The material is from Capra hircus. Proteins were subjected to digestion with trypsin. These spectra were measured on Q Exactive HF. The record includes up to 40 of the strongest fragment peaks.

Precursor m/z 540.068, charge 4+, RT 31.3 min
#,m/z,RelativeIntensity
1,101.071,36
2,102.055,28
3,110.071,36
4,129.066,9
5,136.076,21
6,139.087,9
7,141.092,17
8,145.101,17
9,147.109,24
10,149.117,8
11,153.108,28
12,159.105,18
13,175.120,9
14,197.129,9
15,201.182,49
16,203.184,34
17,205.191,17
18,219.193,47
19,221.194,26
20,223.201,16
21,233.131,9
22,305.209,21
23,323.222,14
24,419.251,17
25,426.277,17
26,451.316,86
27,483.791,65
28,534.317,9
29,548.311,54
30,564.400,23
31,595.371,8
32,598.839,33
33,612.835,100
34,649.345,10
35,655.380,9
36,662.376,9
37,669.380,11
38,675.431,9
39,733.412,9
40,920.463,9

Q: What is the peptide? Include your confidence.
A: [iTRAQ8plex]-NK[iTRAQ8plex]DEEIQQLK[iTRAQ8plex]
ID confidence: 99%

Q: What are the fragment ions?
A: 612.835 is b5²⁺, 451.316 is y1, 483.791 is b3²⁺, 548.311 is b4²⁺, 101.071 is Q immonium, 102.055 is E immonium, 564.400 is y2, 305.209 is whole tag, 426.277 is b2²⁺, 419.251 is b1, 669.380 is b6²⁺, 675.431 is y3-NH3, 733.412 is b7²⁺

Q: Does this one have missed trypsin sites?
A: Number missed: 1, directly after K2.